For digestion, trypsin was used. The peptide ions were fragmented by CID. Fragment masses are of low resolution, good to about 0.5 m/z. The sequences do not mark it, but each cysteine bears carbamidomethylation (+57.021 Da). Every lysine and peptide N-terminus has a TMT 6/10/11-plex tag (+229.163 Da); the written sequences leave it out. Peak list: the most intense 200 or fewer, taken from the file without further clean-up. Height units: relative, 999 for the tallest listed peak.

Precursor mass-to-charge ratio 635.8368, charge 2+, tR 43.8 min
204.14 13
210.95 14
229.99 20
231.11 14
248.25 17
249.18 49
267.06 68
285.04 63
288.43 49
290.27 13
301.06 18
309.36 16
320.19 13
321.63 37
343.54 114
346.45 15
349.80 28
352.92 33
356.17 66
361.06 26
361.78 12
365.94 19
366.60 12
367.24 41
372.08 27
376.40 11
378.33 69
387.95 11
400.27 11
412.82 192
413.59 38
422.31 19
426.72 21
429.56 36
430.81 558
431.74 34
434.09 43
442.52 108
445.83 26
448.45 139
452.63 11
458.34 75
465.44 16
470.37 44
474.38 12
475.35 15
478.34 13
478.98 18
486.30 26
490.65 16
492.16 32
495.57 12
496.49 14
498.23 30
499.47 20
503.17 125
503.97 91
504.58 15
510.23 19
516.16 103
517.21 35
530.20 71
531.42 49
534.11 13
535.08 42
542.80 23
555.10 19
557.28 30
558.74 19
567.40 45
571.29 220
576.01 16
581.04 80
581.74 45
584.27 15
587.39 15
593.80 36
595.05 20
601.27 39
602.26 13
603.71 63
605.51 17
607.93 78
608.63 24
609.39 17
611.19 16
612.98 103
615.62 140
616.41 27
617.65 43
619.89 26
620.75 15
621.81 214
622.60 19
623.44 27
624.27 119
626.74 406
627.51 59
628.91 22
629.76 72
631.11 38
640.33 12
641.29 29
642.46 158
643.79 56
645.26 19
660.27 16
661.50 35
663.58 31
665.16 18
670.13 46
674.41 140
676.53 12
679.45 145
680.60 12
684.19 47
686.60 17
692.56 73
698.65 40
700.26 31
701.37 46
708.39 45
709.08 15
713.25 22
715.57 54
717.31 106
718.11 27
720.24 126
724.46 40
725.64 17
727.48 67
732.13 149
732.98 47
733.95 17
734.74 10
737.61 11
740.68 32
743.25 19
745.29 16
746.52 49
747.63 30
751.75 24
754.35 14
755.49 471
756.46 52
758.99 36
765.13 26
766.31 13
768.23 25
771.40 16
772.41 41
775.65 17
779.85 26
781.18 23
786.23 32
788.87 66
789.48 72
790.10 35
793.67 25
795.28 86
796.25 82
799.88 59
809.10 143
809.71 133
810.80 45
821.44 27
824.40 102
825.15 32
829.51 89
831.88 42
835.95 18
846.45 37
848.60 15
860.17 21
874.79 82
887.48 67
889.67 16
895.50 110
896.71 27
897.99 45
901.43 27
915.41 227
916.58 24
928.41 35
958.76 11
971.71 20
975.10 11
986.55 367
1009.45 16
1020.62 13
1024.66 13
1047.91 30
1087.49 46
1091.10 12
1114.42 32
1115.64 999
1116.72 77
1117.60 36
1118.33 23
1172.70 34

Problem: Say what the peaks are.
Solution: y2 +EH = 285.04, y3 +A = 356.17, y4 +C = 516.16, y6 +AL = 700.26, y7 +E = 829.51, y8 +V = 928.41, b2 +LV = 442.52, b3 +E = 571.29, b4 +A = 642.46, b5 +L = 755.49, b6 +C = 915.41, b7 +A = 986.55, b8 +E = 1115.64, y4-H2O = 498.23, b4-H2O = 624.27, parent-H2O^2 = 626.74, y4 isotope = 517.21, b5 isotope = 756.46, b6 isotope = 916.58, b8 isotope = 1116.72

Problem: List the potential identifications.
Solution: LVEALCAEH
Probability correct: 99%
Next best: none close

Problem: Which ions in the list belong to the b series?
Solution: b2, b3, b4, b5, b6, b7 and b8.

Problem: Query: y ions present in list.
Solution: y2, y3, y4, y6, y7 and y8.

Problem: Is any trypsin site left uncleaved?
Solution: It has none.